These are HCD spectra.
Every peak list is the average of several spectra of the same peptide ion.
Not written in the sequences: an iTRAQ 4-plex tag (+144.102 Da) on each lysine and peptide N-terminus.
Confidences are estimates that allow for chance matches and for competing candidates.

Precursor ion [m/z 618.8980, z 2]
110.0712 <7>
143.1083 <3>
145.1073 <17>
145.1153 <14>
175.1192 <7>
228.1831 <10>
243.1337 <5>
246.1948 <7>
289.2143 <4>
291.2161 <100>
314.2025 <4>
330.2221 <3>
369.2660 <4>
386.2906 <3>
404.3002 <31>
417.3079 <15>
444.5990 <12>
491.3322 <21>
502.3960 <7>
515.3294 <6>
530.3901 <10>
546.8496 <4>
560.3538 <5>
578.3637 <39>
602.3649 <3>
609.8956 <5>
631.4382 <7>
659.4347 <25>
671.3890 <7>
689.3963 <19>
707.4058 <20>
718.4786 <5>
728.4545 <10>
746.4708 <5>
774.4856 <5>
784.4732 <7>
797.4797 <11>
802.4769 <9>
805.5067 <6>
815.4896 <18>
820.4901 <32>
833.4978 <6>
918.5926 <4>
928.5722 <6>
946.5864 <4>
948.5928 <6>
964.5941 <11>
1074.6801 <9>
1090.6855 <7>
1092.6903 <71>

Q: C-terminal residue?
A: Lysine, symbol K.

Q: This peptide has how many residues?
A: Number of residues: 7.

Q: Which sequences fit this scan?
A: KLESSLK (confidence 99%)

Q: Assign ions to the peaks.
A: y1+ 291.2161 | y2+ 404.3002 | y3+ 491.3322 | y4+ 578.3637 | y5+ 707.4058 | y6+ 820.4901 | b1+ 417.3079 | b2+ 530.3901 | b3+ 659.4347 | b4+ 746.4708 | b5+ 833.4978 | b6+ 946.5864 | y2-H2O+ 386.2906 | y4-H2O+ 560.3538 | y5-H2O+ 689.3963 | y6-H2O+ 802.4769 | b4-H2O+ 728.4545 | b5-H2O+ 815.4896 | b6-H2O+ 928.5722 | a2+ 502.3960 | a3+ 631.4382 | a4+ 718.4786 | a5+ 805.5067 | a6+ 918.5926 | p-H2O++ 609.8956 | internal LE 243.1337 | whole tag 145.1073

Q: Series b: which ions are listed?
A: b1, b2, b3, b4, b5 and b6.

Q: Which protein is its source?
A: Photosystem I reaction center subunit III, chloroplastic (PSAF, Q9SHE8), residues 91 to 97.

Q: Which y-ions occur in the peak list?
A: y1, y2, y3, y4, y5 and y6.